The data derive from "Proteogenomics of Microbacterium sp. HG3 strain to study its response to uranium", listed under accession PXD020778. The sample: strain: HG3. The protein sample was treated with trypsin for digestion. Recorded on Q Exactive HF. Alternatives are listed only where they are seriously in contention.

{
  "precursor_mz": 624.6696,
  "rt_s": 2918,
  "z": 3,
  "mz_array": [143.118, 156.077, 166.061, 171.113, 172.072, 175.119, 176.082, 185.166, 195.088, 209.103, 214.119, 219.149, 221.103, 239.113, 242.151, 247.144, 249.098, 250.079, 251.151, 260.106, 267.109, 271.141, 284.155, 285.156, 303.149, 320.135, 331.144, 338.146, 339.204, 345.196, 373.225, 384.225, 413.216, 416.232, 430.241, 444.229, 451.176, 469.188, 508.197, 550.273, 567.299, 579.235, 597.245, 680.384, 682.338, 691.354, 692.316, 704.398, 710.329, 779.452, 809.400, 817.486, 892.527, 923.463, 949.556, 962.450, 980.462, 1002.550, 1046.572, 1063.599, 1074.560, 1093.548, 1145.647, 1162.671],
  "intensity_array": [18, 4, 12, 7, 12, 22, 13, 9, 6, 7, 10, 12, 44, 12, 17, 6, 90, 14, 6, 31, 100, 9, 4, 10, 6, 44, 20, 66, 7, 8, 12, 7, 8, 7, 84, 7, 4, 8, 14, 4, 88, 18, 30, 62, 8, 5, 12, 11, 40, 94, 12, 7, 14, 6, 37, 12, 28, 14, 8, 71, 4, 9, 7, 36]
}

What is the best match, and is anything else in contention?
EHAMGAIVNGIVLHGPTR
Certainty: 99%
Also possible: none in contention

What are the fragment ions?
internal GI-CO 143.118
internal GI 171.113
internal NG 172.072
y1 175.119
internal HG 195.088
internal HA 209.103
internal VN 214.119
a2 239.113
internal GAI 242.151
b2-H2O 249.098
internal LH 251.151
internal AMG 260.106
b2 267.109
internal VNG 271.141
y5++ 284.155
internal NGI 285.156
b3-H2O 320.135
internal AMGA 331.144
b3 338.146
internal IVNG 384.225
y4-NH3 413.216
y4 430.241
b4-H2O 451.176
b4 469.188
b5-H2O 508.197
y5-NH3 550.273
y5 567.299
b6-H2O 579.235
b6 597.245
y6 680.384
a7 682.338
b7-H2O 692.316
b7 710.329
y7 779.452
b8 809.400
y9 949.556
b10-H2O 962.450
b10 980.462
y10-NH3 1046.572
y10 1063.599
b11 1093.548
y11-NH3 1145.647
y11 1162.671

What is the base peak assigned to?
What appears at m/z 267.109 is b2, namely the first 2 residues (EH), charge 1+.